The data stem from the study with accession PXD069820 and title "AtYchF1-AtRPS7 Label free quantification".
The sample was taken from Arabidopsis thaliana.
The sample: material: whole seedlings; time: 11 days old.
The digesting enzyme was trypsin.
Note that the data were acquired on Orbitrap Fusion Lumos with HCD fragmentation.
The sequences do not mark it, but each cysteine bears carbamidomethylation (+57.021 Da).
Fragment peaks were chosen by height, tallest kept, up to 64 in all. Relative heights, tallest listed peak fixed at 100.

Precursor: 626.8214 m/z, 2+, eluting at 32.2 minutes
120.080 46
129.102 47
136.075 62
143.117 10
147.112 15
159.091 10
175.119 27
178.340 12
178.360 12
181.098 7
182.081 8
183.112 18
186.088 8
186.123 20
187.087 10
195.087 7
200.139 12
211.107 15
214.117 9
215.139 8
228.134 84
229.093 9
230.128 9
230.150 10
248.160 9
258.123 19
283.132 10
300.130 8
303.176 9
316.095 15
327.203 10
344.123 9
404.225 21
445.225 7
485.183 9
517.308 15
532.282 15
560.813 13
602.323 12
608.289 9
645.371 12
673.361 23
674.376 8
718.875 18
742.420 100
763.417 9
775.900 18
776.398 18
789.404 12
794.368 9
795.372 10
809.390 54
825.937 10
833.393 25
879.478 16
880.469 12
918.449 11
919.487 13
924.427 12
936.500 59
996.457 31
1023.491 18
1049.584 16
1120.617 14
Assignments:
- 120.080: immonium F
- 175.119: y1
- 230.150: b2
- 809.390: y6
- 924.427: y7
- 1023.491: y8
Ranking:
- TKVDPENFFR (0.90)
Modifications: none | Formula: C57H85N15O17 | Theoretical neutral mass: 1251.6248 Da | Intensity explained: 14% | Bonds covered: 4 of 9 | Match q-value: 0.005 | Precursor neutral mass: 1251.628 Da | Order not shown by the fragments: T1-K2, P5-F9
Looks chimeric with: INVNGGAMAIGHPLGATGAR (3+, m/z 626.33): b2 228.134, y3 303.176, b3 327.203, y4 404.225, y6 532.282, y7 645.371, y8 742.420, y9 879.478, y10 936.500, y11 1049.584, y12 1120.617